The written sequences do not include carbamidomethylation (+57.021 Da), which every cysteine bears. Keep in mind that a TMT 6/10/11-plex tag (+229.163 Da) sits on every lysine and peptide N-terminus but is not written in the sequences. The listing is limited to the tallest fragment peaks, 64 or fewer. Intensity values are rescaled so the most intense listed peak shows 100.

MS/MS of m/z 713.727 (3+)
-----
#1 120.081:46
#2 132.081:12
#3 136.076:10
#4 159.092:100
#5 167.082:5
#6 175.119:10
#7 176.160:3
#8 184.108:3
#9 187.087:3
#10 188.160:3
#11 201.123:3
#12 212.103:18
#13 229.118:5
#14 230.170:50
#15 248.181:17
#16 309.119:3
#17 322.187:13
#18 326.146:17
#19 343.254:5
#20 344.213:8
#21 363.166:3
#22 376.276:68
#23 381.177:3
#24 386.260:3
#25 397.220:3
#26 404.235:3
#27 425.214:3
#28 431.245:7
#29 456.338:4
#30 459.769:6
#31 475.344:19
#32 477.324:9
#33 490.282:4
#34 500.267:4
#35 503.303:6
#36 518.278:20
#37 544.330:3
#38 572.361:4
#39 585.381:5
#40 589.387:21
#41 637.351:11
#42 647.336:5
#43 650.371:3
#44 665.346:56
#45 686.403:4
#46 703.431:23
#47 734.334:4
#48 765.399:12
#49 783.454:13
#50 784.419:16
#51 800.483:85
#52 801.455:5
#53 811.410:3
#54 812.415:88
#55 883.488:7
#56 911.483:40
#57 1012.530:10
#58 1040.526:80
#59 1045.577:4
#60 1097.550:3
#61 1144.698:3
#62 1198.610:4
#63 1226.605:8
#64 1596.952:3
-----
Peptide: NSSFFVEWIPNNVK, confident
PTMs: only the fixed ones
Molecular formula: C95[13C]8H153N21[15N]2O26
Calculated monoisotopic mass: 2138.1566 Da
Intensity explained: 83%
Bonds covered: 13 of 13
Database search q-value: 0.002
Ion assignments: 120.08 -> F immonium; 159.09 -> W immonium; 184.11 -> int PN-CO; 201.12 -> int VE-CO; 212.10 -> int PN; 229.12 -> int VE; 230.17 -> intact tag; 326.15 -> int PNN; 344.21 -> b1; 376.28 -> y1; 425.21 -> int PNNV; 431.25 -> b2; 475.34 -> y2; 490.28 -> a3; 500.27 -> b3-H2O; 518.28 -> b3; 572.36 -> y3-NH3; 589.39 -> y3; 637.35 -> a4; 647.34 -> b4-H2O; 665.35 -> b4; 686.40 -> y4-NH3; 703.43 -> y4; 783.45 -> y5-NH3; 784.42 -> a5; 800.48 -> y5; 812.42 -> b5; 883.49 -> a6; 911.48 -> b6; 1012.53 -> a7; 1040.53 -> b7; 1198.61 -> a8; 1226.61 -> b8

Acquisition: Experimental condition: organism: Eulimnogammarus cyaneus; material: whole body; mixed conditions: heat shock (24.6 °C, 24 h), control 6 °C before and after exposition, pooled reference. Digestion: trypsin. The peptides were measured on Q Exactive. The software merged each recognised isotope cluster into one peak at charge 1.